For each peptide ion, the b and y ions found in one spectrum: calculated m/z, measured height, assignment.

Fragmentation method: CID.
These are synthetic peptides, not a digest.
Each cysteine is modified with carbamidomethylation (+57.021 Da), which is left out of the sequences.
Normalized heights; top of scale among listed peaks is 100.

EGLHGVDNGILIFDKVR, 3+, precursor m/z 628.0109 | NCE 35
187.071 = 1 = b2
201.645 = 4 = y3++
219.111 = 1 = b4++
259.158 = 1 = y4++
274.187 = 6 = y2
297.156 = 1 = b6++
300.155 = 1 = b3
332.692 = 11 = y5++
389.235 = 16 = y6++
402.282 = 22 = y3
411.691 = 1 = b8++
437.214 = 10 = b4
440.201 = 5 = b9++
445.777 = 38 = y7++
494.236 = 3 = b5
496.743 = 6 = b10++
502.319 = 6 = y8++
517.309 = 23 = y4
553.285 = 11 = b11++
587.851 = 26 = y10++
593.304 = 9 = b6
609.828 = 6 = b12++
645.364 = 14 = y11++
664.378 = 71 = y5
683.362 = 2 = b13++
694.898 = 11 = y12++
708.331 = 6 = b7
723.409 = 100 = y13++
740.875 = 4 = b14++
777.462 = 52 = y6
791.939 = 11 = y14++
822.374 = 19 = b8
848.481 = 3 = y15++
854.457 = 12 = b16++
879.396 = 17 = b9
890.546 = 50 = y7
992.480 = 17 = b10
1003.630 = 2 = y8
1060.651 = 2 = y9
1105.564 = 10 = b11
1174.694 = 1 = y10
1218.648 = 2 = b12
1289.721 = 1 = y11
1365.716 = 1 = b13
1388.790 = 1 = y12
1480.743 = 1 = b14

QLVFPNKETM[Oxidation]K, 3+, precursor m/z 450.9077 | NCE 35
147.113 = 1 = y1
198.102 = 1 = y3++
242.150 = 2 = b2
262.623 = 1 = y4++
294.148 = 1 = y2
326.670 = 1 = y5++
341.218 = 1 = b3
383.692 = 1 = y6++
395.196 = 3 = y3
414.242 = 1 = b7++
432.218 = 80 = y7++
478.764 = 1 = b8++
488.287 = 1 = b4
505.752 = 100 = y8++
524.238 = 2 = y4
555.287 = 38 = y9++
585.340 = 1 = b5
602.805 = 3 = b10++
611.829 = 2 = y10++
652.333 = 1 = y5
699.382 = 1 = b6
766.376 = 1 = y6

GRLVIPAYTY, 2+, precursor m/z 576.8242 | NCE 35
182.081 = 11 = y1
214.130 = 1 = b2
270.187 = 1 = b5++
283.129 = 31 = y2
318.713 = 1 = b6++
327.214 = 1 = b3
354.232 = 1 = b7++
426.282 = 7 = b4
435.763 = 11 = b8++
446.192 = 6 = y3
486.287 = 90 = b9++
517.229 = 1 = y4
539.366 = 100 = b5
548.313 = 11 = y9++
614.282 = 88 = y5
636.419 = 1 = b6
707.456 = 11 = b7
727.366 = 6 = y6
826.435 = 1 = y7
870.520 = 55 = b8
939.519 = 1 = y8
971.567 = 24 = b9
1095.620 = 1 = y9

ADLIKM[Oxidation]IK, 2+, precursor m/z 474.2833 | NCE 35
147.113 = 4 = y1
187.071 = 4 = b2
260.197 = 4 = y2
268.167 = 1 = y4++
271.171 = 1 = b5++
300.155 = 25 = b3
324.709 = 4 = y5++
344.689 = 3 = b6++
381.251 = 100 = y6++
401.231 = 2 = b7++
407.232 = 16 = y3
413.239 = 6 = b4
438.765 = 17 = y7++
535.327 = 50 = y4
541.334 = 2 = b5
648.411 = 34 = y5
688.370 = 5 = b6
761.495 = 9 = y6
801.454 = 11 = b7
876.522 = 1 = y7

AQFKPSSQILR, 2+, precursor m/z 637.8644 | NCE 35
200.103 = 6 = b2
288.203 = 1 = y2
330.179 = 1 = b6++
347.171 = 9 = b3
352.208 = 1 = y6++
400.735 = 3 = y7++
401.287 = 3 = y3
437.725 = 1 = b8++
464.782 = 6 = y8++
475.266 = 2 = b4
494.267 = 1 = b9++
529.346 = 1 = y4
538.317 = 9 = y9++
550.809 = 1 = b10++
572.319 = 2 = b5
602.346 = 3 = y10++
616.378 = 4 = y5
659.351 = 1 = b6
703.410 = 3 = y6
746.383 = 1 = b7
800.462 = 100 = y7
874.442 = 1 = b8
928.557 = 9 = y8
987.526 = 1 = b9
1075.626 = 9 = y9
1100.610 = 2 = b10

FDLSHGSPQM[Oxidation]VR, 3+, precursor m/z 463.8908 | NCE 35
175.119 = 1 = y1
211.115 = 1 = y3++
263.103 = 22 = b2
274.187 = 2 = y2
275.144 = 1 = y4++
300.642 = 1 = b5++
323.671 = 30 = y5++
329.153 = 1 = b6++
367.187 = 1 = y6++
372.669 = 7 = b7++
376.187 = 2 = b3
395.697 = 1 = y7++
421.196 = 8 = b8++
421.223 = 8 = y3
464.227 = 1 = y8++
485.225 = 3 = b9++
507.743 = 10 = y9++
549.281 = 4 = y4
558.743 = 2 = b10++
564.285 = 100 = y10++
600.278 = 1 = b5
608.277 = 1 = b11++
621.798 = 42 = y11++
646.334 = 12 = y5
657.299 = 1 = b6
733.366 = 1 = y6
744.331 = 12 = b7
790.388 = 3 = y7
841.384 = 1 = b8
927.447 = 1 = y8
969.442 = 1 = b9
1014.479 = 1 = y9
1127.563 = 1 = y10

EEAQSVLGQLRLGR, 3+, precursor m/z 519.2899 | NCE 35
173.116 = 1 = y3++
175.119 = 1 = y1
232.140 = 1 = y2
251.166 = 2 = y4++
259.092 = 2 = b2
307.708 = 7 = y5++
330.130 = 2 = b3
345.224 = 2 = y3
371.738 = 6 = y6++
400.248 = 55 = y7++
456.791 = 100 = y8++
501.326 = 8 = y4
506.325 = 33 = y9++
545.220 = 1 = b5
549.841 = 77 = y10++
606.323 = 1 = b11++
613.870 = 16 = y11++
614.410 = 16 = y5
644.289 = 1 = b6
649.389 = 22 = y12++
662.865 = 1 = b12++
691.375 = 1 = b13++
742.468 = 1 = y6
757.373 = 1 = b7
799.490 = 1 = y7
1055.537 = 1 = b10

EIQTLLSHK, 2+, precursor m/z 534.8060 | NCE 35
243.134 = 11 = b2
284.172 = 12 = y2
299.190 = 1 = y5++
349.713 = 1 = y6++
371.193 = 72 = b3
371.204 = 72 = y3
413.743 = 29 = y7++
461.753 = 4 = b8++
470.285 = 22 = y8++
472.240 = 6 = b4
484.288 = 76 = y4
585.324 = 10 = b5
597.372 = 34 = y5
698.408 = 100 = b6
698.420 = 100 = y6
785.440 = 2 = b7
826.478 = 72 = y7
922.499 = 11 = b8
939.562 = 1 = y8

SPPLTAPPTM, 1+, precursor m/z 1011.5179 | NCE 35
348.159 = 5 = y3
395.229 = 1 = b4
445.212 = 100 = y4
496.277 = 2 = b5
516.249 = 5 = y5
567.314 = 13 = b6
617.296 = 1 = y6
664.366 = 3 = b7
730.380 = 1 = y7
761.419 = 1 = b8
827.433 = 8 = y8
862.467 = 5 = b9
924.486 = 1 = y9